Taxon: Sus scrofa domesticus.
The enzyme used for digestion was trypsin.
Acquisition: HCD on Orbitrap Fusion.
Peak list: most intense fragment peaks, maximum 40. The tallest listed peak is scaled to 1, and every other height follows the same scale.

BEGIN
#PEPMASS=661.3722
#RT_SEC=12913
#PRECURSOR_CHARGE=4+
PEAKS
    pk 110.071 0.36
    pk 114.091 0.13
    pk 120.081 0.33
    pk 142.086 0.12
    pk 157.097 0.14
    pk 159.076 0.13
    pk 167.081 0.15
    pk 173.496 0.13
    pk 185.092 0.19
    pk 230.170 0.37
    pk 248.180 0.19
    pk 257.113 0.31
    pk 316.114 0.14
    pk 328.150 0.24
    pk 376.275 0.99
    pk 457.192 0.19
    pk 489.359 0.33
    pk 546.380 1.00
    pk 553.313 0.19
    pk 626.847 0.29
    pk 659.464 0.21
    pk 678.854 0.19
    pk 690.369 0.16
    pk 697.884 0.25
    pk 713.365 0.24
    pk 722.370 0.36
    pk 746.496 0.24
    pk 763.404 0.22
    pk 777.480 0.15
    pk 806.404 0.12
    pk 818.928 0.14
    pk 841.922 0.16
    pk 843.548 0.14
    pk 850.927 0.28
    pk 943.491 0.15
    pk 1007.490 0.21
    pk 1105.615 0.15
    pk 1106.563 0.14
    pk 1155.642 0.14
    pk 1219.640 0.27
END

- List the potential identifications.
  [+229.1629]-M[+15.9949]LVSSEDVLHSWAVPSLGLK[+229.1629]
Confidence: 0.99

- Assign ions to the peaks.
  110.07 → imm. H
157.10 → int(PS-CO)
167.08 → int(PS-H2O)
185.09 → int(PS)
230.17 → tag ion
376.28 → y1
489.36 → y2
546.38 → y3
659.46 → y4
678.85 → b10++
713.37 → b11-H2O++
722.37 → b11++
746.50 → y5
806.40 → b12-H2O++
841.92 → b13-H2O++
843.55 → y6
850.93 → b13++
943.49 → b7-CH4SO
1007.49 → b7
1106.56 → b8
1155.64 → b9-CH4SO
1219.64 → b9

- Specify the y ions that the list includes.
  y1, y2, y3, y4, y5 and y6.

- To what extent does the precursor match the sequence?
  Calculation gives m/z 661.3712, hence an error of +1.6 ppm.

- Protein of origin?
  Cytochrome c oxidase subunit 2 (MT-CO2, P50667), residues 152 to 171; the same sequence is also encoded elsewhere (other genes: 2).